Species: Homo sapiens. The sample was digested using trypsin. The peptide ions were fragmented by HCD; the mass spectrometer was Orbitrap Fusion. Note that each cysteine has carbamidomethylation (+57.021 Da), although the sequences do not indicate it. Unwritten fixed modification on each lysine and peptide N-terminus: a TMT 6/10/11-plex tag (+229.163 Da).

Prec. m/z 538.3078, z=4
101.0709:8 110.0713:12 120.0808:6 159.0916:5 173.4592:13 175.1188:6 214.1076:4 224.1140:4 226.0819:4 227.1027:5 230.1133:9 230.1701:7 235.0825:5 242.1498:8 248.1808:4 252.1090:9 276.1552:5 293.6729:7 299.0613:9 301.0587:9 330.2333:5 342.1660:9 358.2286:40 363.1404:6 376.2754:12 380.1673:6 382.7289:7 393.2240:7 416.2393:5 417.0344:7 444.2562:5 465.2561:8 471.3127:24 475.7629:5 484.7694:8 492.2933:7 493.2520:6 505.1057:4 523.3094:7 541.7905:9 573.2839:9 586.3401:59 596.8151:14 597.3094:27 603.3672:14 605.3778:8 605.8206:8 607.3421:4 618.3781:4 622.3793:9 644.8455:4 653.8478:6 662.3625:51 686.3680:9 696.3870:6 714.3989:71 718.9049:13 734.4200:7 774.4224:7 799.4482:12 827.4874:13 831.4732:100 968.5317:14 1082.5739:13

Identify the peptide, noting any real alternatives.
QLDQILQNHPEIVFAR, probability 90%

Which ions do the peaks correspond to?
101.0709 = imm Q, 110.0713 = imm H, 120.0808 = imm F, 175.1188 = y1, 224.1140 = NH-CO internal, 227.1027 = PE internal, 230.1701 = intact tag, 242.1498 = QI internal, 252.1090 = NH internal, 330.2333 = a1, 358.2286 = b1, 380.1673 = QNH internal, 393.2240 = y3, 416.2393 = y7²⁺, 471.3127 = b2, 475.7629 = y8-H2O²⁺, 484.7694 = y8²⁺, 492.2933 = y4, 493.2520 = LQNH internal, 541.7905 = y9²⁺, 586.3401 = b3, 596.8151 = y10-H2O²⁺, 597.3094 = y10-NH3²⁺, 605.3778 = y5, 605.8206 = y10²⁺, 653.8478 = y11-NH3²⁺, 662.3625 = y11²⁺, 696.3870 = b4-H2O, 714.3989 = b4, 718.9049 = y12²⁺, 734.4200 = y6, 774.4224 = y13-NH3²⁺, 827.4874 = b5, 831.4732 = y7, 968.5317 = y8, 1082.5739 = y9

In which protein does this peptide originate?
Sodium/potassium-transporting ATPase subunit alpha-4 (ATP1A4, Q13733), residues 683 to 698.

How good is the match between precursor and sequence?
With a calculated m/z of 538.3034, the error comes to +8.1 ppm.